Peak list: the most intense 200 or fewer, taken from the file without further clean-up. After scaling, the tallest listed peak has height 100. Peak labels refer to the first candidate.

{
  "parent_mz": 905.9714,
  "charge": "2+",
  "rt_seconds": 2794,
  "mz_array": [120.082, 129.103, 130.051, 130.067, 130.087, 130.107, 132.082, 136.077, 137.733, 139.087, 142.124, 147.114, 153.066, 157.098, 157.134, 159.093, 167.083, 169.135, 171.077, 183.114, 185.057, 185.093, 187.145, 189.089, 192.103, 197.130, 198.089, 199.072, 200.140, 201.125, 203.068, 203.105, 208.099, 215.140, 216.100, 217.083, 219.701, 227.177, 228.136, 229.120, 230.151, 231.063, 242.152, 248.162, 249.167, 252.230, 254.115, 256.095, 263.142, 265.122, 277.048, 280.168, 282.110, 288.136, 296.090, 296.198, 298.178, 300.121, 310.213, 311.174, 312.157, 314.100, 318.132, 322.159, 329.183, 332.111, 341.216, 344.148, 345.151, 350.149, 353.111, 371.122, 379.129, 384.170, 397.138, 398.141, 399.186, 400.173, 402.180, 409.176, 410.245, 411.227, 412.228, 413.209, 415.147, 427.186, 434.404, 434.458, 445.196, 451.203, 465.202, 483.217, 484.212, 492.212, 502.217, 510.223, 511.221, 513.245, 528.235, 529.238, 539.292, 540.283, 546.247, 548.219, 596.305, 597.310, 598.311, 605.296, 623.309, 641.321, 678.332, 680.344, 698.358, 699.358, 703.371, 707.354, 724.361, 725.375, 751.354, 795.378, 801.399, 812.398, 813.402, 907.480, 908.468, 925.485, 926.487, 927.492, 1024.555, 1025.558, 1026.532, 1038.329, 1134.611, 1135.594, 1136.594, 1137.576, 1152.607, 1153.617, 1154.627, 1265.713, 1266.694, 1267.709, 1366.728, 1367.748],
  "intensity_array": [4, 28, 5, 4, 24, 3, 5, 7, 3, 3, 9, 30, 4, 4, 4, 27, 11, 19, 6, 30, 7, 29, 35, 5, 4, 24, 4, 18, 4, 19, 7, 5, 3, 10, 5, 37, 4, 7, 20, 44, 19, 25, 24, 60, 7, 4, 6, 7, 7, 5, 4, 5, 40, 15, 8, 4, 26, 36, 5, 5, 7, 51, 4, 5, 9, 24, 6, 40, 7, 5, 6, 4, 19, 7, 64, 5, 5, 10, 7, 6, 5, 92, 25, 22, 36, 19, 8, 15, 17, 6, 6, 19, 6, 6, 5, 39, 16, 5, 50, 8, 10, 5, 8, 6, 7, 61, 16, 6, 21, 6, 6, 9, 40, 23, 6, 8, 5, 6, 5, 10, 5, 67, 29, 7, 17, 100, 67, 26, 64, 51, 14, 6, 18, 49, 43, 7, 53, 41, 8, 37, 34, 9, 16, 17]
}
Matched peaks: 147.114 [y1 +K], 248.162 [y2 +T], 411.227 [y3 +Y], 597.310 [y4 +W], 698.358 [y5 +T], 812.398 [y6 +N], 925.485 [y7 +L], 1024.555 [y8 +V], 1152.607 [y9 +Q], 229.120 [b2 +LN(deam)], 344.148 [b3 +D], 445.196 [b4 +T], 546.247 [b5 +T], 129.103 [y1-18], 130.087 [y1-17], 230.151 [y2-18], 680.344 [y5-18], 795.378 [y6-17], 1134.611 [y9-18], 1135.594 [y9-17], 427.186 [b4-18], 528.235 [b5-18], 641.321 [b6-18], 201.125 [a2], 185.093 [internal TT-18], 187.145 [internal TL-28], 189.089 [internal DT-28], 197.130 [internal TL-18], 198.089 [internal NT-18], 199.072 [internal DT-18], 200.140 [internal QV-28], 203.068 [internal N(deam)D-28], 203.105 [internal TT], 215.140 [internal TL], 216.100 [internal NT], 217.083 [internal DT], 228.136 [internal QV], 231.063 [internal N(deam)D], 242.152 [internal LQ], 265.122 [internal YT], 288.136 [internal TW], 300.121 [internal DTT-18], 311.174 [internal LNT-18], 314.100 [internal N(deam)DT-18], 318.132 [internal DTT], 329.183 [internal LNT], 332.111 [internal N(deam)DT], 384.170 [internal NTW-18], 402.180 [internal NTW], 451.203 [internal TWY], 136.077 [imm(Y)], 159.093 [imm(W)], 249.167 [y2 M+1], 345.151 [b3 M+1], 412.228 [y3 M+1], 529.238 [b5-18 M+1], 598.311 [y4 M+1], 699.358 [y5 M+1], 813.402 [y6 M+1], 926.487 [y7 M+1], 927.492 [y7 M+2], 1025.558 [y8 M+1], 1136.594 [y9-17 M+1], 1153.617 [y9 M+1], 1154.627 [y9 M+2]
Sequences that fit: {"LN(deam)DTTLQVLNTWYTK": "very strong, 99%"}
PTMs: deamidation on N2
Monoisotopic mass: 1809.9149 Da
Precursor error: +7.4 ppm
Share of listed intensity explained: 67%
Backbone bonds with an ion: 13 of 14
Protein match: Olfactomedin-4 (OLFM4, Q6UX06)
Protein positions: 410-424
Neutral mass: 1809.928 Da
Order taken from the database: L1-N2

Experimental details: Derived from Homo sapiens. For digestion, trypsin was used. The technique used to fragment the peptides was HCD.